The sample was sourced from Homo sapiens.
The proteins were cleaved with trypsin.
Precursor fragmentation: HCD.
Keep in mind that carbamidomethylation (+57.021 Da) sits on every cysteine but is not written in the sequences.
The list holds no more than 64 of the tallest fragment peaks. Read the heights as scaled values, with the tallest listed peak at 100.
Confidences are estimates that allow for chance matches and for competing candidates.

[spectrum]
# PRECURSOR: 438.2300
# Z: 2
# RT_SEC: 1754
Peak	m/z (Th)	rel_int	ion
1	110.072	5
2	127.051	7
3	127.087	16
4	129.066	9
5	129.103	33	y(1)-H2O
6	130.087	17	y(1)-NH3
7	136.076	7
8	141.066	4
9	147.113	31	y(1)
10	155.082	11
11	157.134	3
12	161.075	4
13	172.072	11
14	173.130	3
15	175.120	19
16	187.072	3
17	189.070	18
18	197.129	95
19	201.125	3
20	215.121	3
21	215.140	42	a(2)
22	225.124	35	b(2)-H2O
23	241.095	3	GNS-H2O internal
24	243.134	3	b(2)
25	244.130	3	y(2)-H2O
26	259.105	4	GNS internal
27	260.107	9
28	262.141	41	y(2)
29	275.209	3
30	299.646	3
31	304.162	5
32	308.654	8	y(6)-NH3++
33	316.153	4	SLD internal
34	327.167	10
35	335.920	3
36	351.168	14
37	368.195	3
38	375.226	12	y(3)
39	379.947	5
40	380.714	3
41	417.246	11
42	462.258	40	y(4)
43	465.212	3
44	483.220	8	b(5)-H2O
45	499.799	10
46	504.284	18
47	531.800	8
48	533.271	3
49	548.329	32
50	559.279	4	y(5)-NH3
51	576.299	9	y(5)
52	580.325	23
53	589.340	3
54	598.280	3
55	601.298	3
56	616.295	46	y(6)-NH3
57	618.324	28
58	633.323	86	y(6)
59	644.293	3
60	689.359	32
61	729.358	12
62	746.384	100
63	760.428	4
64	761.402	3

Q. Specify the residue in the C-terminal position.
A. Lysine, written K.

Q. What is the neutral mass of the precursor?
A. Computed: 874.445 Da. Method: (m/z − 1.00728) × 2.

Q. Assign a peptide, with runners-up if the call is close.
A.
  ELGNSLDK - confident

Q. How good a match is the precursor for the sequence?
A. We calculate m/z 438.2271, so the error is +6.7 ppm.